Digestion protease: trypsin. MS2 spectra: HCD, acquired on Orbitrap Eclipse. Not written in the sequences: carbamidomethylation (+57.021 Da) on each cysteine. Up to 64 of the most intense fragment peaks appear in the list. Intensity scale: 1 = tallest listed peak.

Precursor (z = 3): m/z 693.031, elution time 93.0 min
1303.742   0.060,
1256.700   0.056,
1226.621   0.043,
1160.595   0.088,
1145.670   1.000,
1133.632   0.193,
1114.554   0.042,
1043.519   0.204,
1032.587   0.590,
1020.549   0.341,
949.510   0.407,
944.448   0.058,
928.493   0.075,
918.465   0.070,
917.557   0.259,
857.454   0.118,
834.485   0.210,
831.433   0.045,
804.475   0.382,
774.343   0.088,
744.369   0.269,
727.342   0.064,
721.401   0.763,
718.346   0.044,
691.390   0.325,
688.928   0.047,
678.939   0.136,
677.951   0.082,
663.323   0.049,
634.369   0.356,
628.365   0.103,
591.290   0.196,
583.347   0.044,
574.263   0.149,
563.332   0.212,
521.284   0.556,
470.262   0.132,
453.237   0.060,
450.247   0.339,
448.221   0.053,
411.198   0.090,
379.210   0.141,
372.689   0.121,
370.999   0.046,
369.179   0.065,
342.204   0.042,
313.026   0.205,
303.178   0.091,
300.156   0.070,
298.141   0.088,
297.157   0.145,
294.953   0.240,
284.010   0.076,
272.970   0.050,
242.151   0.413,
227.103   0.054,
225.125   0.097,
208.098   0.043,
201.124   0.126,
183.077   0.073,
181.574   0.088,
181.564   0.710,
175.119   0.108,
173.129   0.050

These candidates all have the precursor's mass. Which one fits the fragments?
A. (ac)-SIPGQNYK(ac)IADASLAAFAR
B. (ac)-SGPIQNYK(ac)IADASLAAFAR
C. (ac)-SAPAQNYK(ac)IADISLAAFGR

Which one? C, (ac)-SAPAQNYK(ac)IADISLAAFGR.

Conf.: confident
Peak annotations: 175.119 (y1); 183.077 (b2-H2O); 297.157 (int PAQ); 298.141 (b3); 300.156 (int IAD); 369.179 (b4); 379.210 (y3); 411.198 (int PAQN); 448.221 (int NYK(ac)); 450.247 (y4); 521.284 (y5); 574.263 (int PAQNY); 634.369 (y6); 721.401 (y7); 744.369 (int PAQNYK(ac)); 774.343 (b7); 834.485 (y8); 944.448 (b8); 949.510 (y9); 1020.549 (y10); 1133.632 (y11); 1303.742 (y12)
Probable second peptide in the scan: LQLDLLQFIQR [z=2] - 242.151 (b2); 303.178 (y2); 470.262 (b4); 563.332 (y4); 583.347 (b5); 691.390 (y5); 804.475 (y6); 917.557 (y7); 1032.587 (y8); 1145.670 (y9)